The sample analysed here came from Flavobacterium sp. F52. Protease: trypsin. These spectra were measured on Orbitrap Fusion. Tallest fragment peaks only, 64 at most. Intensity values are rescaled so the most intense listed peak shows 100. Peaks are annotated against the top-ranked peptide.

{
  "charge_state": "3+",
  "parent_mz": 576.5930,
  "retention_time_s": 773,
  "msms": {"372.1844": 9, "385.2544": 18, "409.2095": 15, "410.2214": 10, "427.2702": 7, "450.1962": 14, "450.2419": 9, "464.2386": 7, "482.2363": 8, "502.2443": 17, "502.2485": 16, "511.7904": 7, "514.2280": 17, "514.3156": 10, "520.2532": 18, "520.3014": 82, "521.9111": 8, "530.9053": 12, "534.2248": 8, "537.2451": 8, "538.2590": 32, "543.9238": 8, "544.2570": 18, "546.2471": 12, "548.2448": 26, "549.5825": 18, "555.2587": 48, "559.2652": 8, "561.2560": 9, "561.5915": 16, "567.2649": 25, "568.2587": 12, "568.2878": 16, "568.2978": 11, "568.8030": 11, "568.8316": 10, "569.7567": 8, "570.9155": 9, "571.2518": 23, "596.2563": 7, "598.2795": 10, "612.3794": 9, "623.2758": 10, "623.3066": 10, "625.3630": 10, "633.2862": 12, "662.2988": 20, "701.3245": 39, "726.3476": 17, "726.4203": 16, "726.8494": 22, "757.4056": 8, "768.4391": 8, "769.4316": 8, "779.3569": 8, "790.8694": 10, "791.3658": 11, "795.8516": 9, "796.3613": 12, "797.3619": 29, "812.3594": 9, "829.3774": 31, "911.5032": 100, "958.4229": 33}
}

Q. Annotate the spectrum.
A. b7^2 (450.1962); b8^2 (514.2280); y4-18 (520.2532); b4 (534.2248); y4 (538.2590); y8^2 (548.2448); parent-64^3 (555.2587); parent-17^3 (570.9155); b5 (633.2862); y10^2 (662.2988); y5 (701.3245); y11^2 (726.3476); y11^2 iso1 (726.8494); y12^2 (790.8694); y12^2 iso1 (791.3658); y6-17 (812.3594); y6 (829.3774); y7 (958.4229)

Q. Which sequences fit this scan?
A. M(ox)EKEVHEQYEYAR
Confidence in the match: 0.99

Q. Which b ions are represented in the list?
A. b4, b5, b7 and b8.

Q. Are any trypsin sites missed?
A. 1 missed, following K3.

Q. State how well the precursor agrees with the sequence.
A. Calculated m/z 576.5946 implies an error of -2.8 ppm.